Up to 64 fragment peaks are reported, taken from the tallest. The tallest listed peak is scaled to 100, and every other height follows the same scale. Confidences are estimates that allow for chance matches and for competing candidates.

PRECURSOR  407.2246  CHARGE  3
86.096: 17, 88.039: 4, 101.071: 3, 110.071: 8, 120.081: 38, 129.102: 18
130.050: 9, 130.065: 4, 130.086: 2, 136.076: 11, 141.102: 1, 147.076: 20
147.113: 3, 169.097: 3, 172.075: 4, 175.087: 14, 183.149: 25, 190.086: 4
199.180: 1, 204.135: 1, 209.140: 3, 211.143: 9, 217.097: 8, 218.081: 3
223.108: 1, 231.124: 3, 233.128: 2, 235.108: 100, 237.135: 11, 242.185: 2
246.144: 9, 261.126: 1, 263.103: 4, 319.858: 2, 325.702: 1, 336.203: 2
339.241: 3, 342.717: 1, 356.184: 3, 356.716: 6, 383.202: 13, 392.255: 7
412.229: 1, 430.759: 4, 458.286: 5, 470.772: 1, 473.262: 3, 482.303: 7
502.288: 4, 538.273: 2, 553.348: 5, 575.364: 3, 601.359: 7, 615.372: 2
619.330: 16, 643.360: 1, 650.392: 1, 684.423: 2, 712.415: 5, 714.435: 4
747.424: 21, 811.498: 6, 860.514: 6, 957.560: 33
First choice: DFPLKHVHVQ (0.99)
Mods: none
Formula: C57H86N16O14
Monoisotopic mass: 1218.6509 Da
Share of listed intensity explained: 71%
Cleavages seen: 7 of 9
Specificity: one end was not made by the enzyme
Explained peaks:
- 235.108: a(2)
- 120.081: immonium F
- 957.560: y(8)
- 183.149: PL-CO internal
- 747.424: y(6)
- 147.076: y(1)
- 86.096: immonium L/I
- 619.330: y(5)
- 383.202: y(3)
- 237.135: HV internal
- 246.144: y(2)
- 130.050: y(1)-NH3
- 211.143: PL internal
- 110.071: immonium H
- 860.514: y(7)
- 430.759: y(7)^2+
- 502.288: KHVH internal
- 88.039: a(1)
- 263.103: b(2)
- 473.262: HVHV internal
- 339.241: PLK internal
- 575.364: PLKHV internal
- 101.071: immonium Q
- 209.140: HV-CO internal
- 242.185: LK internal
- 336.203: VHV internal
- 233.128: y(4)-NH3^2+
- 319.858: y(8)^3+
- 470.772: y(8)-NH3^2+

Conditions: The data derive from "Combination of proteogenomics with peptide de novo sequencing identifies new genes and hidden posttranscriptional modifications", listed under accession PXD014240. The sample was prepared from Sordaria macrospora. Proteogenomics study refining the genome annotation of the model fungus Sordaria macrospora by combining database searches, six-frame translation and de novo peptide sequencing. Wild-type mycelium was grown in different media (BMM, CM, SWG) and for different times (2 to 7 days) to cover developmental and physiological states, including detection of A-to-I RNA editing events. Sample details: strain: R19027 (wild type); genotype: wild type; genome: PRJNA391581; material: mycelium; time: 7 days; medium: BMM liquid medium; method: trypsin digestion, pH 8. Digest: trypsin.